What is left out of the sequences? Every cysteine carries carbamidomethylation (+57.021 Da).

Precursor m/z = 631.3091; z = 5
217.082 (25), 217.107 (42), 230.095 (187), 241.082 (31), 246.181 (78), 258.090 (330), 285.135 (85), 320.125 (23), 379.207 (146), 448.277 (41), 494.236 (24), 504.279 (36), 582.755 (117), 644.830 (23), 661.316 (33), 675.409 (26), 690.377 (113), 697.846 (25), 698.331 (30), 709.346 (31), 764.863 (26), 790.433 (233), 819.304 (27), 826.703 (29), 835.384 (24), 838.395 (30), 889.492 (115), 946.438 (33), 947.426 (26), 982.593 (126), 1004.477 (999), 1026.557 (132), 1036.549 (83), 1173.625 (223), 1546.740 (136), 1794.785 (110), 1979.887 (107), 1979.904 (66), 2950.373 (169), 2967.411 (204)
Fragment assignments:
246.181 y2
448.277 y4
504.279 int(FEVK)
644.830 y11++
675.409 y6
709.346 y12++
764.863 y13-H2O++
790.433 y7
826.703 b20+++
838.395 y14++
889.492 y8
946.438 y16++
1026.557 y9
1173.625 y10
1546.740 y13
1979.904 b16
2950.373 y24-NH3
2967.411 y24
Rank 1: GKW(kyn)ERPFEVKDTEEEDFHVDQVTTVK, 75%
Neutral mass: 3151.509 Da

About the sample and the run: The sample originates from Homo sapiens. Recorded for this sample: material: cerebrospinal fluid. Protein cleavage by trypsin. Run on Q Exactive. Multiply charged fragments may be listed at their singly charged m/z, since the data were charge-deconvoluted.